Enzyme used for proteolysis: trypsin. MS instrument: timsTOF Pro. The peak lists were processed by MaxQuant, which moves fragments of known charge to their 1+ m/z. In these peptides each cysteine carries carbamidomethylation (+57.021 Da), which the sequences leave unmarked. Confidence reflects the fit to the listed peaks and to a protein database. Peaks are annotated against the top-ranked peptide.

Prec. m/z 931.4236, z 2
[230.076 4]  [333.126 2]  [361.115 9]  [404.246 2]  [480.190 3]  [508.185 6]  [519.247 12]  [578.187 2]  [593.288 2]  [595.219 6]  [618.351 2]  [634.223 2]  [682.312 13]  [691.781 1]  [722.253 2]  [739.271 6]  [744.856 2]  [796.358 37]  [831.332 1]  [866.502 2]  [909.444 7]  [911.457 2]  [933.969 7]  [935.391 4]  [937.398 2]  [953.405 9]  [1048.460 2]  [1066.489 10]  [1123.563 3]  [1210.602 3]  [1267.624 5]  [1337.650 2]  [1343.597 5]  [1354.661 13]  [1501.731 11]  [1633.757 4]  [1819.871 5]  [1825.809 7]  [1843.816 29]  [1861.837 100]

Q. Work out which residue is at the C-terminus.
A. It is arginine (R).

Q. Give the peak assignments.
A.
ion	m/z
y4	519.247
y5 +Y	682.312
y6 +N	796.358
y7 +I	909.444
y8 +K[hydroxyisobutyryl]	1123.563
y9 +S	1210.602
y10 +G	1267.624
y11 +S	1354.661
y12 +F	1501.731
b2 +DN	230.076
b3 +M	361.115
b4 +F	508.185
b5 +S	595.219
b7 +GS	739.271
b8 +K[hydroxyisobutyryl]	953.405
b9 +I	1066.489
b11 +NY	1343.597
y11-NH3	1337.650
b5-NH3	578.187
b6-H2O	634.223
b7-NH3	722.253
b8-H2O	935.391
b9-H2O	1048.460
a3	333.126
a4	480.190
precursor	1861.837

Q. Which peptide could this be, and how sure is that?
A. DNMFSGSK[hydroxyisobutyryl]INYTENR (fairly confident)

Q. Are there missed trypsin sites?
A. No site was missed.

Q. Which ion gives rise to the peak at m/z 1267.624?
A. At m/z 1267.624: y10, corresponding to the last 10 residues (GSKINYTENR), charge 1+.